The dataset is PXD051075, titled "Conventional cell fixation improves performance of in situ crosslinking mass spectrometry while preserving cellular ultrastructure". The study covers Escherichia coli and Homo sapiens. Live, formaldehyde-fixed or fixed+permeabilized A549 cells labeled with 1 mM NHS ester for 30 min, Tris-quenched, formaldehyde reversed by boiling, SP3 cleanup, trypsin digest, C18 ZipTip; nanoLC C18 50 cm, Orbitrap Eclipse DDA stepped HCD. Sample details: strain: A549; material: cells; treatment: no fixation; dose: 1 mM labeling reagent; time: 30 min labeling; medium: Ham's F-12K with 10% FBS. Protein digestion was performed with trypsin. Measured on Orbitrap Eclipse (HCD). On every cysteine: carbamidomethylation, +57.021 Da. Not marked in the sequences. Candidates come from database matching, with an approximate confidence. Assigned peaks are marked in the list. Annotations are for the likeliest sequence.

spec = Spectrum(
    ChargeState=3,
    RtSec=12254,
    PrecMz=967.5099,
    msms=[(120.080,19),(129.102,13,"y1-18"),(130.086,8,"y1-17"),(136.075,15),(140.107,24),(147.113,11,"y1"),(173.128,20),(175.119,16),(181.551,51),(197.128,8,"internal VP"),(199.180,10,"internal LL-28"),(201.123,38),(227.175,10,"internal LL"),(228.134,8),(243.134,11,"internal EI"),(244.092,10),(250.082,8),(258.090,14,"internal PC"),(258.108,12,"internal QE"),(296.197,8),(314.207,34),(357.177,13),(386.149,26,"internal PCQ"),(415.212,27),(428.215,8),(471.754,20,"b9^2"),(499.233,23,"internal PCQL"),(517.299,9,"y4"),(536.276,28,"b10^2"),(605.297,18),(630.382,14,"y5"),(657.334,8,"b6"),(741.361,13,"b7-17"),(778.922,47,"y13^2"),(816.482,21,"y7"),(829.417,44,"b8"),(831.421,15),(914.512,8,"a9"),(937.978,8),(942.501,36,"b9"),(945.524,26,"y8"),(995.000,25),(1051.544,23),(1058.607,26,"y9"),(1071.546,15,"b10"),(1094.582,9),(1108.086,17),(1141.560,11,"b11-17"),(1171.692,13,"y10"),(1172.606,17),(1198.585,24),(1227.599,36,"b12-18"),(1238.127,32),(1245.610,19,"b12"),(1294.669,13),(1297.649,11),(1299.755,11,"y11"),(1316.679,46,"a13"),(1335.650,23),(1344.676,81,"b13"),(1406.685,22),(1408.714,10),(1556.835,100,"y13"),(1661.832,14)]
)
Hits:
  SGNREITAIESSVPCQLLESVLQELK: 99%
Molecular formula: C123H210N34O44S
Precursor error: +4.1 ppm
Matched intensity: 57%
Bonds covered: 14 of 25
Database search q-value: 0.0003
From protein: Nuclear pore complex protein Nup155 (NUP155, O75694)
Taxon: Homo sapiens
Precursor neutral mass: 2899.508 Da
Order not shown by the fragments: S1-I6, T7-A8, P14-C15, S20-V21, Q23-L25